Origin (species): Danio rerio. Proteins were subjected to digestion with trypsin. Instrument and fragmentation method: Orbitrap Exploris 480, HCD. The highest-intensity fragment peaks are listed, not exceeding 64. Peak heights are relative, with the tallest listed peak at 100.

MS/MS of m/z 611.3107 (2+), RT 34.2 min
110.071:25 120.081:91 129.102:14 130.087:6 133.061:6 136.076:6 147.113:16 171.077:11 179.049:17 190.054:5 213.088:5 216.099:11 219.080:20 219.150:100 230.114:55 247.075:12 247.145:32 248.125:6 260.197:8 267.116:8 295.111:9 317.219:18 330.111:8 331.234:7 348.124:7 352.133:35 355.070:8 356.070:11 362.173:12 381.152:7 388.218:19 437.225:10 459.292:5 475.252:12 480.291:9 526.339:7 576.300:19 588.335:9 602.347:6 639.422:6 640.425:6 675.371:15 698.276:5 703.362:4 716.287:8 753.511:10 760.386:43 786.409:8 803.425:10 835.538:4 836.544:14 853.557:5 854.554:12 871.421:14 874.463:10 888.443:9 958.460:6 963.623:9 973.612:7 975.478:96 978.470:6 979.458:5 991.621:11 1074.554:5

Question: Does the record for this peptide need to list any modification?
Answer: No modifications to list.

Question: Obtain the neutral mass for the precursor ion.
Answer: Applying (m/z − 1.00728) × 2 yields 1220.607 Da.

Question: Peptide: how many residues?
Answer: 11 amino acid residues.

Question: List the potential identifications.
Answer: FVSQGDEQALK
Conf.: firm, 99%

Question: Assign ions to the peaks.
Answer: y1 (147.113), y2 (260.197), y3 (331.234), y4 (459.292), y5 (588.335), y6 (703.362), y7 (760.386), y8 (888.443), y9 (975.478), b2 (247.145), y1-H2O (129.102), y1-NH3 (130.087), y8-NH3 (871.421), a2 (219.150), internal SQ (216.099), imm(F) (120.081)

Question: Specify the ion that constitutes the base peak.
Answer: It is a2 at m/z 219.150: the first 2 residues (FV), charge 1+, minus CO.